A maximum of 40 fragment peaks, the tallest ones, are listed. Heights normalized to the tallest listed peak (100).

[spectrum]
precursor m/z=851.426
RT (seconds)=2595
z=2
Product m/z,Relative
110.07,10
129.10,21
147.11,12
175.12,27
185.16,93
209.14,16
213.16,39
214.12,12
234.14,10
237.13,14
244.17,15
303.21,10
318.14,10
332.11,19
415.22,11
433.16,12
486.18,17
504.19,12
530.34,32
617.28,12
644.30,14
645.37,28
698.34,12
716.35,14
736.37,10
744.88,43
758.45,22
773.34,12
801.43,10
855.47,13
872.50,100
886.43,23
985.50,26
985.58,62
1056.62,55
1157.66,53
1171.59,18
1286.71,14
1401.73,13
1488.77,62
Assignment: VNPGYSVVLEGHTDSK
Confidence in the match: confident, 99%
Other contenders: none
Modified residues: none
Chemical formula: C74H116N20O26
Monoisotopic mass: 1700.8370 Da
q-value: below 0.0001
Protein match: Outer membrane peptidoglycan-binding protein (SMUL_2633, A0AA86ANZ5)
Residues: 258-273
Species: Sulfurospirillum multivorans
Measured neutral mass: 1700.837 Da
Fragment ions: immonium H at 110.07; y1-H2O at 129.10; y1 at 147.11; b2 at 214.12; y2 at 234.14; y6 at 644.30; y14++ at 744.88; y7 at 773.34; y8 at 886.43; y9 at 985.50; y11 at 1171.59
Likely interfering peptide: VISDETAINIDNIKR, charge 2, m/z 850.96; its peaks: y1 at 175.12; b2 at 213.16; y2 at 303.21; b4 at 415.22; y4 at 530.34; y5 at 645.37; b7 at 716.35; y6 at 758.45; y7 at 872.50; y8 at 985.58; y9 at 1056.62; y10 at 1157.66; y11 at 1286.71; y12 at 1401.73; y13 at 1488.77

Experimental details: The study covers Sulfurospirillum multivorans and Sulfurospirillum cavolei NBRC 109482. Sample conditions: material: cells; extract: crude extract, short SDS gel cleanup. The digest was prepared with trypsin. The fragmentation method was HCD, and the measurements were made on Orbitrap Fusion.